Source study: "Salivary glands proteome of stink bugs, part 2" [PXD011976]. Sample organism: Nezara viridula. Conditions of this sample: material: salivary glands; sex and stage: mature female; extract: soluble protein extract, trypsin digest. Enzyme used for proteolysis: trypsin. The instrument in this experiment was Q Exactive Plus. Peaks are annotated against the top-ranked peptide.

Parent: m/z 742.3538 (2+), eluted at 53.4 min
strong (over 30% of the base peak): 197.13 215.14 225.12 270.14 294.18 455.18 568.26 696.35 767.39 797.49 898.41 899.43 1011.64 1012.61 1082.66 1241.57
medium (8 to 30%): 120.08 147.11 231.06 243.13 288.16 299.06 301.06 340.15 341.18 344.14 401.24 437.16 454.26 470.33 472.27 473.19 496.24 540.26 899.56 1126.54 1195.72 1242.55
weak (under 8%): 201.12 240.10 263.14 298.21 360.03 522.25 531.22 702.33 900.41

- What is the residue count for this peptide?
  13 residues.

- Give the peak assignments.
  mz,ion
120.08,imm(F)
147.11,y1
201.12,internal-SL
215.14,a2
225.12,b2-H2O
231.06,internal-DD
243.13,b2
270.14,internal-SLS-H2O
288.16,internal-SLS
294.18,y2
340.15,b3-H2O
344.14,internal-LDD
455.18,b4-H2O
473.19,b4
496.24,y4
568.26,b5-H2O
696.35,y6
767.39,y7
1126.54,y10
1241.57,y11

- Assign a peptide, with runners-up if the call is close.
  ELDDLMASLSDFK 0.99

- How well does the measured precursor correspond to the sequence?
  The error is +1.2 ppm relative to the theoretical m/z of 742.3529.

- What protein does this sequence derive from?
  LIM zinc-binding domain-containing protein (NEZAVI_LOCUS13345, A0A9P0MS03), residues 153 to 165.

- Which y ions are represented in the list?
  y1, y2, y4, y6, y7, y10 and y11.